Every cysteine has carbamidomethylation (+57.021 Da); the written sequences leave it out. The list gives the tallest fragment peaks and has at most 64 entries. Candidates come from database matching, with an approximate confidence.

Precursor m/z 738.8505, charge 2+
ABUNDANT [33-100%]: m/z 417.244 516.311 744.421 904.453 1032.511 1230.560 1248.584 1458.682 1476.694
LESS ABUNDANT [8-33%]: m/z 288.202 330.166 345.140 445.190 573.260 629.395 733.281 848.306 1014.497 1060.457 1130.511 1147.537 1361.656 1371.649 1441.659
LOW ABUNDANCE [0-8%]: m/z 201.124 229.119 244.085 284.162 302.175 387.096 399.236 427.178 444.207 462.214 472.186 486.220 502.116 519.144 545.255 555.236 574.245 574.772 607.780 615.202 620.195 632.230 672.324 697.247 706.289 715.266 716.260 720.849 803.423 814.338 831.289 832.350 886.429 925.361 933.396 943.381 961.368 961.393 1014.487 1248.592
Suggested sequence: DLTDQCDLVELR
Certainty: 99%
Mods: only the fixed ones; Elemental formula: C60H101N17O24S; Monoisotopic mass: 1475.6926 Da; Mass error: -4.2 ppm; Share of listed intensity explained: 67%; Backbone bonds with an ion: 10 of 11; Measured neutral mass: 1475.686 Da; Residues whose order the peaks leave open: L11-R12
Assignments: 201.124 a2, 229.119 b2, 288.202 y2, 302.175 a3, 330.166 b3, 345.140 internal TDQ, 399.236 y3-H2O, 417.244 y3, 427.178 b4-H2O, 445.190 b4, 516.311 y4, 555.236 b5-H2O, 629.395 y5, 672.324 y11-H2O²⁺, 715.266 b6-H2O, 716.260 b6-NH3, 733.281 b6, 744.421 y6, 831.289 b7-NH3, 848.306 b7, 904.453 y7, 933.396 a8, 943.381 b8-H2O, 961.393 b8, 1014.497 y8-H2O, 1032.511 y8, 1060.457 b9, 1130.511 y9-NH3, 1147.537 y9, 1230.560 y10-H2O, 1248.592 y10, 1361.656 y11, 1476.694 precursor

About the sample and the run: Sample from Akkermansia muciniphila ATCC BAA-835. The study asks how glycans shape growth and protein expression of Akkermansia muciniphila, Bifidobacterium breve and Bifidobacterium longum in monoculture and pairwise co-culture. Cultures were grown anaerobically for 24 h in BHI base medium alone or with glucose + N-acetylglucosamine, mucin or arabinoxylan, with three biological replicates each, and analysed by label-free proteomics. Recorded for this sample: strain: ATCC BAA-835; treatment: monoculture; medium: BHI base medium; material: cell pellet; time: 24 h. Proteins were subjected to digestion with trypsin. The instrument was timsTOF Pro.